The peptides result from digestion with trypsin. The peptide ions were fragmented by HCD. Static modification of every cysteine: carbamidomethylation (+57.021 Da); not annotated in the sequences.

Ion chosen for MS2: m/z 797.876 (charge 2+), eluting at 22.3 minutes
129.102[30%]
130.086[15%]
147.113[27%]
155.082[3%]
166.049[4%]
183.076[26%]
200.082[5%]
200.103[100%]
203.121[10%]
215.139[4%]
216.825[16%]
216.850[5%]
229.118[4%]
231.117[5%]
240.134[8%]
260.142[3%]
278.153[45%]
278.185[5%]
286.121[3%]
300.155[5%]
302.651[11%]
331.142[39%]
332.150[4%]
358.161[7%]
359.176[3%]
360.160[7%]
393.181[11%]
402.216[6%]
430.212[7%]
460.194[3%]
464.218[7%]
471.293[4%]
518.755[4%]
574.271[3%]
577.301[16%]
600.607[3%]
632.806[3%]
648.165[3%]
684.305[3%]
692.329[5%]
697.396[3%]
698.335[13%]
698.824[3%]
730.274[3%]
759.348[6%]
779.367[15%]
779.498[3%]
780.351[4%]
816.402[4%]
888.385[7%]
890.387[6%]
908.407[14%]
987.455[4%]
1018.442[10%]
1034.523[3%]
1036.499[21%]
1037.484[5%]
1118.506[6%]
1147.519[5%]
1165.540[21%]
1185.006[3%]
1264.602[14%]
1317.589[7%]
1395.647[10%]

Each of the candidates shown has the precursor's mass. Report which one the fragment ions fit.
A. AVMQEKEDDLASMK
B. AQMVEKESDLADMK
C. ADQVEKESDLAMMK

Answer: B
Looking at matched b and y ions, we get 10 for A, 21 for B and 3 for C.

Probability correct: 0.99
Annotation:
147.113	y_1
278.153	y_2
393.181	y_3
464.218	y_4
577.301	y_5
692.329	y_6
779.367	y_7
908.407	y_8
1036.499	y_9
518.755	y_9^2+
1165.540	y_10
1264.602	y_11
632.806	y_11^2+
1395.647	y_12
698.335	y_12^2+
200.103	b_2
331.142	b_3
430.212	b_4
816.402	b_7
1018.442	b_9
1317.589	b_12
129.102	y_1-H2O
130.086	y_1-NH3
260.142	y_2-H2O
890.387	y_8-H2O
1147.519	y_10-H2O
574.271	y_10-H2O^2+
183.076	b_2-NH3
402.216	a_4
203.121	int(MV-CO)
229.118	int(VE)
231.117	int(MV)
300.155	int(DLA)
359.176	int(QMV)
360.160	int(MVE)